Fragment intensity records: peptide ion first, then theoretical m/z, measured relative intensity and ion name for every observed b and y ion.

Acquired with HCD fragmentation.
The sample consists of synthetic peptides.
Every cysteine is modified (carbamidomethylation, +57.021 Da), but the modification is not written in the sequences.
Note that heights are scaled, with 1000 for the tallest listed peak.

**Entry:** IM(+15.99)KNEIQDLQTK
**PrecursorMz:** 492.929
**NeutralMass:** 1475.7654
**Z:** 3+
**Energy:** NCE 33
M/Z        Intensity  Ion
================================
147.113    310        y1
195.114    37         b3(2+)
245.155    14         y4(2+)
248.160    559        y2
252.136    20         b4(2+)
261.127    214        b2
316.657    172        b5(2+)
366.698    39         y6(2+)
373.199    128        b6(2+)
376.219    231        y3
389.222    48         b3
423.240    23         y7(2+)
437.229    21         b7(2+)
489.303    531        y4
494.742    71         b8(2+)
503.265    100        b4
544.783    15         y9(2+)
551.284    60         b9(2+)
604.330    1000       y5
608.830    250        y10(2+)
632.307    498        b5
682.348    368        y11(2+)
732.389    840        y6
745.391    62         b6
845.473    140        y7
873.450    9          b7
974.515    71         y8
988.477    26         b8
1088.558   164        y9
//

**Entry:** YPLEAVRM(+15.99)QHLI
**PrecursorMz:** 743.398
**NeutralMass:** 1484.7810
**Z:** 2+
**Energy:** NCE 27
M/Z        Intensity  Ion
================================
245.186    40         y2
261.123    136        b2
374.207    45         b3
382.245    82         y3
503.250    108        b4
552.779    29         b9(2+)
556.798    56         y9(2+)
574.287    43         b5
613.340    65         y10(2+)
621.308    927        b10(2+)
661.866    458        y11(2+)
673.356    40         b6
677.850    1000       b11(2+)
813.440    70         y6
829.457    43         b7
912.508    81         y7
983.545    92         y8
1104.551   122        b9
1112.588   117        y9
1225.672   138        y10
1241.609   62         b10
//

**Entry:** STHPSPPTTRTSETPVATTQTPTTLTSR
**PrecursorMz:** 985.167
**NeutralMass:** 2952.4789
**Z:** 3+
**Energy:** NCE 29
M/Z        Intensity  Ion
================================
175.119    24         y1
326.146    483        b3
363.199    21         y3
510.231    117        b5
690.331    24         b13(2+)
737.399    44         y14(2+)
740.855    59         b14(2+)
775.431    189        y7
838.916    67         b16(2+)
874.434    75         b17(2+)
876.479    97         y8
906.432    23         b9
924.958    37         b18(2+)
1004.537   54         y9
1039.511   30         b20(2+)
1090.035   25         b21(2+)
1105.585   74         y10
1206.632   92         y11
1222.635   186        y23(2+)
1266.151   99         y24(2+)
1277.670   65         y12
1314.677   1000       y25(2+)
1473.791   34         y14
1480.703   25         b14
//

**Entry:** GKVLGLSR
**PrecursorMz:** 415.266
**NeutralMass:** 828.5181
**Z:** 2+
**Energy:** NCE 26
M/Z        Intensity  Ion
================================
175.119    35         y1
186.124    604        b2
262.151    31         y2
273.174    3          y5(2+)
285.192    292        b3
322.708    8          y6(2+)
375.235    49         y3
386.756    52         y7(2+)
398.276    119        b4
432.257    645        y4
455.298    11         b5
545.341    1000       y5
568.382    10         b6
644.409    976        y6
655.414    8          b7
//

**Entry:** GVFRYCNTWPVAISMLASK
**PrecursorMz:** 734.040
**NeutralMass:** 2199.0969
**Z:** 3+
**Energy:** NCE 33
M/Z        Intensity  Ion
================================
147.113    78         y1
157.097    46         b2
234.145    91         y2
305.182    80         y3
418.266    98         y4
460.267    76         b4
460.268    76         y9(2+)
499.729    106        b8(2+)
508.794    228        y10(2+)
549.307    71         y5
592.769    19         b9(2+)
623.330    25         b5
636.339    238        y6
749.423    207        y7
783.361    77         b6
820.460    473        y8
897.404    167        b7
919.528    214        y9
998.451    529        b8
1016.581   1000       y10
1184.531   362        b9
1202.660   24         y11
//

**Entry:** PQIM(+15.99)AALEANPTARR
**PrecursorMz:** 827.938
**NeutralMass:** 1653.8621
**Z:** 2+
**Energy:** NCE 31
M/Z        Intensity  Ion
================================
175.119    729        y1
226.119    1000       b2
339.203    377        b3
557.275    82         b5
585.323    123        y11(2+)
628.312    88         b6
741.396    88         b7
779.412    121        y14(2+)
785.438    365        y7
870.439    81         b8
914.480    85         y8
1098.601   89         y10
//